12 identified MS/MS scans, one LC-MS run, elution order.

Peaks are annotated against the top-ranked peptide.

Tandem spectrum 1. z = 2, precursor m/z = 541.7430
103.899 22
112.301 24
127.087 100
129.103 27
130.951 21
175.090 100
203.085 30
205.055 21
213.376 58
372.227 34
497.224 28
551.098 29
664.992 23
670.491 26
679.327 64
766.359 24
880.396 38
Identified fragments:
y7	679.33
y8 +S	766.36
y9 +N	880.40
b2 +AM	203.09
y1-H2O	129.10
y10-H2O(2+)	497.22
a2	175.09
Possible sequences:
1. AMNSGSEATSK: probable

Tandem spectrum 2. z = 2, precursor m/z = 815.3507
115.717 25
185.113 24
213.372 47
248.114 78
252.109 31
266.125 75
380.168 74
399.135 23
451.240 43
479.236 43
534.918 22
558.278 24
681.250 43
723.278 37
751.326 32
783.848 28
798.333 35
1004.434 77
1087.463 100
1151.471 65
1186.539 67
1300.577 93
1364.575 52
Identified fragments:
y8	1004.43
y9 +M(ox)	1151.47
y11 +NV	1364.58
y12(2+) +H	751.33
b3 +GAH	266.13
b4 +N	380.17
b5 +V	479.24
y6-H2O	798.33
y10-CH4SO	1186.54
y11-CH4SO	1300.58
b3-H2O	248.11
a5	451.24
int(HN)	252.11
Possible sequences:
1. GAHNVM(ox)TSEEYYGR: probable

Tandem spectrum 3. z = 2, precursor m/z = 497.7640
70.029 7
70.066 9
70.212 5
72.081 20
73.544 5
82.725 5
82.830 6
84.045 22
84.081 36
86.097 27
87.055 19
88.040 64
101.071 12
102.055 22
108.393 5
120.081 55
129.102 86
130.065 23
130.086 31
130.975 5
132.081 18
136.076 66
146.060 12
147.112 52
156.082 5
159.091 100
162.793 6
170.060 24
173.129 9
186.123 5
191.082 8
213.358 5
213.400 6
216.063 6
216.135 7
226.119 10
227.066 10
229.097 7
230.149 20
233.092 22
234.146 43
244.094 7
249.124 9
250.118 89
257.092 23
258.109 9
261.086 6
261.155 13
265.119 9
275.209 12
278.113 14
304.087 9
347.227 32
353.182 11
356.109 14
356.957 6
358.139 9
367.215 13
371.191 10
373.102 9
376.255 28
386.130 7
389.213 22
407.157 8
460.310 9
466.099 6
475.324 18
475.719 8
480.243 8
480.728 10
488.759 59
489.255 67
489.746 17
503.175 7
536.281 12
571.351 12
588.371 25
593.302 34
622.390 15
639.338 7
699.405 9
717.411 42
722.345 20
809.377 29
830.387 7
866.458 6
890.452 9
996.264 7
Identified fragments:
y1 +K	147.11
y2 +S	234.15
y3 +I	347.23
y4 +I	460.31
y5 +Q	588.37
y6 +E	717.41
b2 +NY	278.11
b3 +E	407.16
y1-H2O	129.10
y1-NH3	130.09
y2-H2O	216.14
y5-NH3	571.35
y6-H2O	699.41
b2-NH3	261.09
a1	87.06
a2	250.12
parent-H2O(2+)	488.76
parent-NH3(2+)	489.26
int(EQI-H2O)	353.18
int(EQI)	371.19
immonium E-H2O	84.05
immonium K-NH3	84.08
immonium L/I	86.10
immonium Q	101.07
immonium E	102.06
immonium Y	136.08
Possible sequences:
1. NYEQIISK: confident
Apparently also in the isolation window: WSEGFGANK [z=2] - y2 261.16, y4 389.21, y5 536.28, y6 593.30, y7 722.35, y8 809.38

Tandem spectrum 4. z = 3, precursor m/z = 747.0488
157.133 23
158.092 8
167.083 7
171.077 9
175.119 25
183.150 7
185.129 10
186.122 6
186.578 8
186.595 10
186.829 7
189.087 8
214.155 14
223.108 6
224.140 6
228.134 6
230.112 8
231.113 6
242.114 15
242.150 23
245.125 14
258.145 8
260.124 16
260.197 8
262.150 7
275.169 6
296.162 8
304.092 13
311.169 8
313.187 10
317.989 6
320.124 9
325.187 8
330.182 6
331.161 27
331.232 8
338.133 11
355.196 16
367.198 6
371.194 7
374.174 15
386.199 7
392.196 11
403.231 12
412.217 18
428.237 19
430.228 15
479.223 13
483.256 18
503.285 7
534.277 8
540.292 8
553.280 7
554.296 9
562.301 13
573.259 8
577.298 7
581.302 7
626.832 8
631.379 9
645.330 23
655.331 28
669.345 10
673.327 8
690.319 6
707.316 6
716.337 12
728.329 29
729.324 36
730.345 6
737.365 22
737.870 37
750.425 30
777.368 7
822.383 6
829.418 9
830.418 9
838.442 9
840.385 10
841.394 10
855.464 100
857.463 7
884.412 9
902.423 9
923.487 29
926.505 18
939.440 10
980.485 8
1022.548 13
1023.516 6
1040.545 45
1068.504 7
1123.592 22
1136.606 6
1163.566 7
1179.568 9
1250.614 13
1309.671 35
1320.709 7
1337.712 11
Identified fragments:
y2 +QK	275.17
y3 +Q	403.23
y5 +NQ	645.33
y7 +PI	855.46
y7(2+)	428.24
y8 +A	926.51
y9 +N	1040.55
y12 +PSI	1337.71
b2 +TS	189.09
b3 +A	260.12
b4 +A	331.16
b5 +V	430.23
b10	902.42
y2-NH3	258.15
y3-NH3	386.20
y6-NH3(2+)	371.19
y7-NH3	838.44
y9-NH3	1023.52
y10-NH3	1136.61
b2-H2O	171.08
b3-H2O	242.11
b5-H2O	412.22
b6-H2O	483.26
b7-H2O	554.30
b8-H2O	655.33
b10-H2O	884.41
b12-H2O	1068.50
int(SAA)	230.11
int(AAV)	242.15
int(AAVA)	313.19
int(PIN)	325.19
int(PINQQ)	581.30
Possible sequences:
1. TSAAVAATDNPSINAPINQQQK: confident

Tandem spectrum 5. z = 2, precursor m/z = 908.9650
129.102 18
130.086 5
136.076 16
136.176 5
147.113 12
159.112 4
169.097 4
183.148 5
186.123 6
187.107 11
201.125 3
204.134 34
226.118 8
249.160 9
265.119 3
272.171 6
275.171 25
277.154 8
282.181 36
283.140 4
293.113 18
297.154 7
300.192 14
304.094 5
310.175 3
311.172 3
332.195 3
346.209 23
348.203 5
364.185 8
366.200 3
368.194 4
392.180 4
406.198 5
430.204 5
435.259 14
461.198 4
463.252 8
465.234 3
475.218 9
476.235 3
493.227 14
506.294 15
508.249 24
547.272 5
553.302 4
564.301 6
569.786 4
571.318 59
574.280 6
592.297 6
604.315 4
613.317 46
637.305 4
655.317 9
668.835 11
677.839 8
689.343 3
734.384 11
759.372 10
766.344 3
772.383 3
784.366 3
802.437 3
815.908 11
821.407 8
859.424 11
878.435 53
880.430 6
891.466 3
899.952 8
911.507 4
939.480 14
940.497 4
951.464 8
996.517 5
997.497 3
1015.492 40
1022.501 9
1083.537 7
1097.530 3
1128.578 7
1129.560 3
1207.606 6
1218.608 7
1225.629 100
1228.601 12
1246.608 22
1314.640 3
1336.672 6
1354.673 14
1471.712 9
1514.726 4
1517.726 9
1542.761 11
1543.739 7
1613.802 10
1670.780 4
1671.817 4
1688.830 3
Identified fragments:
y1 +K	147.11
y2 +G	204.13
y3 +A	275.17
y4 +A	346.21
y6 +PQ	571.32
y7 +Y	734.38
y8 +S	821.41
y9 +G	878.44
y10 +H	1015.49
y10(2+)	508.25
y11 +I	1128.58
y12 +P	1225.63
y12(2+)	613.32
y13 +E	1354.67
y13(2+)	677.84
y14 +Y	1517.73
y14(2+)	759.37
y15(2+) +L	815.91
y16(2+) +S	859.42
b2 +VS	187.11
b3 +L	300.19
b4 +Y	463.25
b5 +E	592.30
b6 +P	689.34
b7 +I	802.44
b8 +H	939.48
b9 +G	996.52
b10 +S	1083.54
b11 +Y	1246.61
b13 +PQ	1471.71
b14 +A	1542.76
b15 +A	1613.80
y1-H2O	129.10
y1-NH3	130.09
y2-H2O	186.12
y10-H2O	997.50
y12-H2O	1207.61
y12-H2O(2+)	604.32
y13-H2O	1336.67
y13-H2O(2+)	668.84
b2-H2O	169.10
b3-H2O	282.18
b5-H2O	574.28
b11-H2O	1228.60
a2	159.11
a4	435.26
a5	564.30
a11	1218.61
parent-H2O(2+)	899.95
int(SL)	201.13
int(PQ)	226.12
int(LY-CO)	249.16
int(YE-CO)	265.12
int(LY)	277.15
int(YE)	293.11
int(PQA)	297.15
int(PIH)	348.20
int(SLY)	364.19
int(PQAA)	368.19
int(LYE)	406.20
int(SLYE)	493.23
int(PIHGSY)	655.32
immonium Y	136.08
Possible sequences:
1. VSLYEPIHGSYPQAAGK: confident

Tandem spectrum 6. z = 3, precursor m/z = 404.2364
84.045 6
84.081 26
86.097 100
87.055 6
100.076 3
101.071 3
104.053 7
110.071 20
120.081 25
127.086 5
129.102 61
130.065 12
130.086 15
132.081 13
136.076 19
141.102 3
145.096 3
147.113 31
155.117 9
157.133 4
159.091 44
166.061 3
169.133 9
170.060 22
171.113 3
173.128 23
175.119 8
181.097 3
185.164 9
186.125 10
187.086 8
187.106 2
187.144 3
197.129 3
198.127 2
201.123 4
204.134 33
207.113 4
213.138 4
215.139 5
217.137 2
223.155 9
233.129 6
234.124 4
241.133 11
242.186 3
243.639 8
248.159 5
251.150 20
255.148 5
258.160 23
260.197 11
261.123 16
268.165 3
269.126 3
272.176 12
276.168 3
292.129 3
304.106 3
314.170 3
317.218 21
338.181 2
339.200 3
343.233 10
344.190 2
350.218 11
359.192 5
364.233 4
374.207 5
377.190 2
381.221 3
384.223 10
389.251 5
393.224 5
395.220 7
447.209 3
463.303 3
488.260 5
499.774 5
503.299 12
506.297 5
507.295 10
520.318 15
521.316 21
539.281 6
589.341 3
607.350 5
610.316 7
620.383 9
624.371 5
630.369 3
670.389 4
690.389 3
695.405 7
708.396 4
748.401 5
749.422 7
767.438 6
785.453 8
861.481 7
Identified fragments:
y1 +K	147.11
y2 +G	204.13
y3 +I	317.22
y4 +W	503.30
y7 +GST	748.40
y8 +I	861.48
y9(2+) +H	499.77
b3 +VLH	350.22
b4 +I	463.30
b5 +G	520.32
b6 +S	607.35
b7 +T	708.40
y1-H2O	129.10
y1-NH3	130.09
y2-H2O	186.13
y2-NH3	187.11
y4-NH3(2+)	243.64
b6-H2O	589.34
b7-H2O	690.39
a2	185.16
int(IGST)	359.19
int(LHI)	364.23
immonium K-NH3	84.08
immonium L/I	86.10
immonium H	110.07
immonium W	159.09
Possible sequences:
1. VLHIGSTWIGK: confident

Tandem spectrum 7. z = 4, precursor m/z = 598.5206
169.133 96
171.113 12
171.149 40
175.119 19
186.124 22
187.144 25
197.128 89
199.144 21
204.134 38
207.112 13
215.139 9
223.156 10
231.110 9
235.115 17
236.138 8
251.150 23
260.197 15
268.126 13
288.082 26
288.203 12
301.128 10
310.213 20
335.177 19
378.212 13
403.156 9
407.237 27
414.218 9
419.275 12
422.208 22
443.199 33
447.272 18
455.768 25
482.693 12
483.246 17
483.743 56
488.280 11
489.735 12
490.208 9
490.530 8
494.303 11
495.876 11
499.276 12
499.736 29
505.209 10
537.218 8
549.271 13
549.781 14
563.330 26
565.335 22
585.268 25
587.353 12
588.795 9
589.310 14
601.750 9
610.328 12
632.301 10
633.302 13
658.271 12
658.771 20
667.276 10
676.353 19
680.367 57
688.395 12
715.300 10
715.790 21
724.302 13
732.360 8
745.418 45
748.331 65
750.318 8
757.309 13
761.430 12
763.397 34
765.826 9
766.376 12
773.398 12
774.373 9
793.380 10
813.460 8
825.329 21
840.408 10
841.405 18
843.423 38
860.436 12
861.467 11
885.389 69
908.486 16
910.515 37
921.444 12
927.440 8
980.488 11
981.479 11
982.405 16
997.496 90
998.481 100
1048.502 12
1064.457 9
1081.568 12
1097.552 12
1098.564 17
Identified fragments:
y2 +LK	260.20
y3(2+) +F	204.13
y4 +S	494.30
y5 +A	565.34
y6 +D	680.37
y7 +Y	843.42
y7(2+)	422.21
b10(2+)	667.28
b11(2+) +N	724.30
y8-NH3	927.44
b8-NH3(2+)	537.22
b9-NH3(2+)	601.75
b10-H2O(2+)	658.27
b10-NH3(2+)	658.77
b11-H2O(2+)	715.30
b11-NH3(2+)	715.79
b12-H2O(2+)	765.83
Possible sequences:
1. QFYDRNHEENNTYDASFLK: probable

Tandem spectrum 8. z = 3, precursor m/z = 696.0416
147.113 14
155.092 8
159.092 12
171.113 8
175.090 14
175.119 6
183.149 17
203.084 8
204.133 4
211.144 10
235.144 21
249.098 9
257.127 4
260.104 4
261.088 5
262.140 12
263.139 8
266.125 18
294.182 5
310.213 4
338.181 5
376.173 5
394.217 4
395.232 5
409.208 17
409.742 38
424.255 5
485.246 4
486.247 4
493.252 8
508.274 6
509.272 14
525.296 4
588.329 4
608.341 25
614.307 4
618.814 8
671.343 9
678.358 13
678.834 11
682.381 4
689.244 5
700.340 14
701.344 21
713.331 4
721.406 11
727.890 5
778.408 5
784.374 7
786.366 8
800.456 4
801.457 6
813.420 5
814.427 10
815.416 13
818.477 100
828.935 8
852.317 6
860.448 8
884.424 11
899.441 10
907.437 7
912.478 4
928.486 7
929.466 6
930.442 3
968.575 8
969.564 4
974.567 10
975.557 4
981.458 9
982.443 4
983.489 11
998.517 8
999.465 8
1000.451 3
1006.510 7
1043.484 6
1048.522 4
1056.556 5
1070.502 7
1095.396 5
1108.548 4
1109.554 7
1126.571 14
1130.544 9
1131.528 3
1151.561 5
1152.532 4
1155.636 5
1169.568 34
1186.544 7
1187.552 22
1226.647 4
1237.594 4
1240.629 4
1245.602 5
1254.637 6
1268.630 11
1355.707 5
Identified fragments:
y1 +K	147.11
y2 +F	294.18
y3 +T	395.23
y4 +N	509.27
y5 +V	608.34
y7 +PI	818.48
y7(2+)	409.74
y9 +GV	974.57
b2 +VY	263.14
b6	713.33
b7 +A	784.37
b10 +GGT	999.47
b12 +LG	1169.57
b13 +V	1268.63
y7-NH3	801.46
b10-H2O	981.46
b10-NH3	982.44
b12-H2O	1151.56
b12-NH3	1152.53
a2	235.14
int(HAG)	266.13
int(VPI)	310.21
int(PIVN)	424.26
Possible sequences:
1. VYGQQHAGGTLGVPIVNTFK: confident
Apparently also in the isolation window: AMGSNDISQFYR [z=2] - y1 175.12, b2 203.08, b3 260.10, y2 338.18, y5 700.34, y6 813.42, y10 1186.54

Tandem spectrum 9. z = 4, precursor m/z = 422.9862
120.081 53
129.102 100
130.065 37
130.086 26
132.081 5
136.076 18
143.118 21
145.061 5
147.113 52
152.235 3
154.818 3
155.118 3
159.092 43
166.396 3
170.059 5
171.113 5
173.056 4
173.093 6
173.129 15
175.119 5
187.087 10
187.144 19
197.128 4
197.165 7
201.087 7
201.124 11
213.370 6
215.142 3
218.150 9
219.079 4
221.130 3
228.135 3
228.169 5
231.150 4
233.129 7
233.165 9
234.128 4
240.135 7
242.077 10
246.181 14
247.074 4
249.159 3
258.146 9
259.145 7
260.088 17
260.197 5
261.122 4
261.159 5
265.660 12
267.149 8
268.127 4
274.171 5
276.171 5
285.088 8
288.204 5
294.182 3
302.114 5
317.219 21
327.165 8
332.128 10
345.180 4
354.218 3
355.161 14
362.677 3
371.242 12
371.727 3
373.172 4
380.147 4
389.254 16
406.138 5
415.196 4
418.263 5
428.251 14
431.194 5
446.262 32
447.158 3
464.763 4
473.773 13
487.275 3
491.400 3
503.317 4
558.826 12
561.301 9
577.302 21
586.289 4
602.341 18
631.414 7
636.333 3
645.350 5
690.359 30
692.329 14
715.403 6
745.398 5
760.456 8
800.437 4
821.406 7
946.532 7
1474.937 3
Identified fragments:
y1 +K	147.11
y2 +L	260.20
y4 +DK	503.32
y5 +K	631.41
y6 +E	760.46
y7 +W	946.53
y7(2+)	473.77
y9(2+) +GI	558.83
y10(2+) +S	602.34
b2 +DG	173.06
b3 +S	260.09
b4 +I	373.17
y1-H2O	129.10
y1-NH3	130.09
y6-H2O(2+)	371.73
y7-H2O(2+)	464.76
b3-H2O	242.08
b4-H2O	355.16
a2	145.06
int(GSI-H2O)	240.14
int(GSI)	258.15
immonium W	159.09
Possible sequences:
1. DGSILSGIWEKDKLK: confident

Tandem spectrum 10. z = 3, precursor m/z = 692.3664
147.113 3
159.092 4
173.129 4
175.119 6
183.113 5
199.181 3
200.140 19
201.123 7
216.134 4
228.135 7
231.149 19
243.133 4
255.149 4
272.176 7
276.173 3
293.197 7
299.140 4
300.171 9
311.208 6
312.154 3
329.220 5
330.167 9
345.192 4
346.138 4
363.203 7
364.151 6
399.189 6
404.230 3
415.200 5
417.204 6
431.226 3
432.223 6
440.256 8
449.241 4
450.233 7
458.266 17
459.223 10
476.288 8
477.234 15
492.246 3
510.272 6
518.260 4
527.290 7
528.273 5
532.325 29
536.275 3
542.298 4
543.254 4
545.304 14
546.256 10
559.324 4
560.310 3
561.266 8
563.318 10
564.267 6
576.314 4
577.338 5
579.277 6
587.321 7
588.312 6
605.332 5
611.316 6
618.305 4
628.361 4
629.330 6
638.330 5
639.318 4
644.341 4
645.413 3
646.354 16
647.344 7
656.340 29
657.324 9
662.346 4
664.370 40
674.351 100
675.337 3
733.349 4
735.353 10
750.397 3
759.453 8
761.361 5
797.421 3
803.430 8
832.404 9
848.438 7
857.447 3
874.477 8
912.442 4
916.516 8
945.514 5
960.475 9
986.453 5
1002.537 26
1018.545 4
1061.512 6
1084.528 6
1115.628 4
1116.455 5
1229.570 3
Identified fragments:
y1 +R	175.12
y4 +PLF	532.33
y5 +I	645.41
y6 +N	759.45
y7 +D	874.48
y8 +A	945.51
y9 +G	1002.54
y10 +I	1115.63
y14(2+)	750.40
b2 +NI	228.14
b5 +GKY	576.31
b9	960.48
y7-NH3	857.45
b6-NH3	656.34
a2	200.14
Possible sequences:
1. NIGKYPDTAIGADNIPLFR: confident
Apparently also in the isolation window: ASVNSHNWYGLLANFNNR [z=3] - b5 459.22, y6 735.35, y7 848.44, y9 1018.55, b11 1229.57

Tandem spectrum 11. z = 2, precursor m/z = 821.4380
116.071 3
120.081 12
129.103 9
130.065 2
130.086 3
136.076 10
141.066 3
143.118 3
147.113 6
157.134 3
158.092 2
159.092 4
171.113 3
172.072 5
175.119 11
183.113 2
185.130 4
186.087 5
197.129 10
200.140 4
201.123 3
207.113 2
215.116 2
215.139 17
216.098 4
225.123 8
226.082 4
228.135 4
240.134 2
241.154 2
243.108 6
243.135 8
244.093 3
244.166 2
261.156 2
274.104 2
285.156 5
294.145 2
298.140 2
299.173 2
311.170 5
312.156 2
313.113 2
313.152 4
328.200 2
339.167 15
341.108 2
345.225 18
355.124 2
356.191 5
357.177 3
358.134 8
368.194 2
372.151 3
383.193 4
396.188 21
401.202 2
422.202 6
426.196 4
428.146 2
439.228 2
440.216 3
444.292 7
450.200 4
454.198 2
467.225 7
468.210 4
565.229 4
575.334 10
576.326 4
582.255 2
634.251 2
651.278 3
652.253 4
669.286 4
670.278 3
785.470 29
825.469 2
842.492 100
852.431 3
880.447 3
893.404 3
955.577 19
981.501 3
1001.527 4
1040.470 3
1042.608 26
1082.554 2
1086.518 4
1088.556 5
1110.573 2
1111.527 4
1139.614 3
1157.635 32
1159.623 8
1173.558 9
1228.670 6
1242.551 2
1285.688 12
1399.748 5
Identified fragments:
y1 +R	175.12
y3 +GL	345.23
y4 +V	444.29
y5 +M	575.33
y7 +PI	785.47
y8 +G	842.49
y9 +I	955.58
y10 +S	1042.61
y11 +D	1157.64
y12 +A	1228.67
y13 +G	1285.69
y14 +N	1399.75
b2 +EL	243.14
b3 +N	357.18
y1-NH3	158.09
y3-NH3	328.20
y8-NH3	825.47
y11-H2O	1139.61
b2-H2O	225.12
b3-H2O	339.17
b4-H2O	396.19
b5-H2O	467.23
b5-NH3	468.21
b6-H2O	582.26
b7-H2O	669.29
a2	215.14
int(IG-CO)	143.12
int(IG)	171.11
int(NG)	172.07
int(SI-H2O)	183.11
int(LN-CO)	200.14
int(SI)	201.12
int(LN)	228.14
int(NGA)	243.11
int(GAD)	244.09
int(ADS)	274.10
int(LNG)	285.16
int(LNGA)	356.19
int(NGAD)	358.13
Possible sequences:
1. ELNGADSIGPIMVGLR: confident

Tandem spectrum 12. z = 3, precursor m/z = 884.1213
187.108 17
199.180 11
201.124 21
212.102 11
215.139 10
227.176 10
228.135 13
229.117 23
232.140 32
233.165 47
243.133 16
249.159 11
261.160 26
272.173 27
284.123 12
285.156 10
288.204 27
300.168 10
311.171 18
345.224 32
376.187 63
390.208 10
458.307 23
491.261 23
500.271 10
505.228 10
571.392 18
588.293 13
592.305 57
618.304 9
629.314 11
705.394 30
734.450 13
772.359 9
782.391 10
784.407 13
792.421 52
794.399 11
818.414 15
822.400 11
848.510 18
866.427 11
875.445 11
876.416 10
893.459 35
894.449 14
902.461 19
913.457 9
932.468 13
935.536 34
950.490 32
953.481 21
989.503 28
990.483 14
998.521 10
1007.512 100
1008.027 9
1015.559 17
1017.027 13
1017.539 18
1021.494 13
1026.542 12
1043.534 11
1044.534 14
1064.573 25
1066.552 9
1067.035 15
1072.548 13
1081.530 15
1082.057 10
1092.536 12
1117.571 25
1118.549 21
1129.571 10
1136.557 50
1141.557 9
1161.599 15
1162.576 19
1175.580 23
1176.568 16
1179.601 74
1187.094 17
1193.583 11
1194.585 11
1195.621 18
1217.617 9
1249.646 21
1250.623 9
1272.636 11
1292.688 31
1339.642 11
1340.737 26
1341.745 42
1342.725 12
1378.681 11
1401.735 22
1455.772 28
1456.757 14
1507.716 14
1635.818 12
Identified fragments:
y3 +NTR	390.21
y4 +T	491.26
y5 +T	592.31
y6 +L	705.39
y7 +S	792.42
y8 +T	893.46
y9 +G	950.49
y10 +G	1007.51
y11 +E	1136.56
y12 +L	1249.65
y13 +E	1378.68
y14 +E	1507.72
y15 +K	1635.82
y15(2+)	818.41
y19(2+)	1017.03
y22(2+) +DLE	1195.62
b2 +LF	261.16
b3 +D	376.19
b8	902.46
b9 +I	1015.56
b12 +KEE	1401.74
y9-H2O	932.47
y10-H2O	989.50
y10-NH3	990.48
y11-H2O	1118.55
y19-H2O(2+)	1008.03
y20-H2O(2+)	1072.55
y21-NH3(2+)	1129.57
y22-NH3(2+)	1187.09
b7-NH3	772.36
b9-NH3	998.52
b22-NH3(2+)	1179.60
a2	233.17
int(LI-CO)	199.18
int(SL)	201.12
int(LT)	215.14
int(LI)	227.18
int(NL)	228.14
int(DL)	229.12
int(LE)	243.13
int(GNL)	285.16
int(IKEE)	500.27
int(FDLE)	505.23
Possible sequences:
1. LFDLEGNLIKEELEGGTSLTTNTR: confident
Apparently also in the isolation window: LWAQHWAQATYIDESNYLIIGR [z=3] - y2 232.14, y3 345.22, y4 458.31, y5 571.39, b6 822.40, y8 935.54, b8 1021.49, y9 1064.57, b9 1092.54, b10 1193.58, y11 1292.69

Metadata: The sample derives from Maribacter sp. MAR_2009_72. Sample details: strain: MAR_2009_72 (DSM 29384); material: cells; medium: HaHa_100V with 0.3 g/L casamino acids; treatment: galactose; dose: 2 g/L; time: harvest at OD600 0.25. Proteolytic enzyme: trypsin. MS instrument: Q Exactive HF | fragmentation: HCD.